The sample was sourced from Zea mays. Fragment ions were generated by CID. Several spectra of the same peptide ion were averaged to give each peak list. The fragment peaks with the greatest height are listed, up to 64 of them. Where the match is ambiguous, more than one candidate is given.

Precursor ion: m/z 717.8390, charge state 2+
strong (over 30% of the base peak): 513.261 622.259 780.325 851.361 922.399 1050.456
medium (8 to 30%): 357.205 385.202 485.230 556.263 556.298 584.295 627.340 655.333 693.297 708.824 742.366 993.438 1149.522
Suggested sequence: VGEVGAAASAGSDDTK
Confidence: 99%
Chemical formula: C57H95N17O26 | Explained intensity: 96% | Bond coverage: 8 of 15
Marked peaks:
- 622.259: y6
- 693.297: y7
- 780.325: y8
- 851.361: y9
- 922.399: y10
- 993.438: y11
- 1050.456: y12
- 1149.522: y13
- 385.202: b4
- 513.261: b6
- 584.295: b7
- 655.333: b8
- 742.366: b9
- 357.205: a4
- 556.298: a7
- 627.340: a8
- 708.824: p-H2O++